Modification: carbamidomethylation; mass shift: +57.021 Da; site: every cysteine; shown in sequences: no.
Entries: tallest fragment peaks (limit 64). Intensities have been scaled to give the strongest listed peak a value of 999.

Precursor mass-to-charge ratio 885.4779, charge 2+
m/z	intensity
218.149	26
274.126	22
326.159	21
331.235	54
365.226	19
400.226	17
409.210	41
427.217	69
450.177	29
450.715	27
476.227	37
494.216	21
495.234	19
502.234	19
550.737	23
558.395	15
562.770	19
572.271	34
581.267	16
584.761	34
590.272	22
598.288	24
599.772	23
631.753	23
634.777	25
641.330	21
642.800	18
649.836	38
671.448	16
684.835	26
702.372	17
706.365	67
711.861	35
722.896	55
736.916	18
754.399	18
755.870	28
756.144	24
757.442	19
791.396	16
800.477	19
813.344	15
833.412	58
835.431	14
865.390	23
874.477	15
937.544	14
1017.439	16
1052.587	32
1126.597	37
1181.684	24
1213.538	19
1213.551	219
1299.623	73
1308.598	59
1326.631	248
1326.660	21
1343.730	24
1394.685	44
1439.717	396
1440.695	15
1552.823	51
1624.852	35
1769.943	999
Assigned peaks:
y2: 218.149
y3: 331.235
y6: 671.448
y7: 800.477
y8: 937.544
y9: 1052.587
y11: 1343.730
y12^2: 722.896
b4: 427.217
b5: 590.272
b7: 833.412
b10: 1213.551
b11: 1326.631
b12: 1439.717
b13: 1552.823
b4-H2O: 409.210
b5-H2O: 572.271
b11-H2O: 1308.598
b12-NH3^2: 711.861
precursor: 1769.943
First choice: [+26.0157]-LGETYKDHENIIIAK, probability 90%
PTMs: an acetaldehyde adduct on the N-terminus; Calculated mass: 1768.9359 Da; Matched intensity: 69%; Bonds covered: 11 of 14; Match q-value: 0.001; Protein match: Protein disulfide-isomerase (P4hb, P09103); Location: 412-426; Organism: Mus musculus; Neutral mass: 1768.941 Da

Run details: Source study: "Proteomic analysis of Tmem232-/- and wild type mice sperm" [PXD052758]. The biological source of the sample is Mus musculus. Proteins were subjected to digestion with trypsin. The instrument was timsTOF Pro. Fragment peaks have been charge-reduced to 1+ wherever their charge could be determined.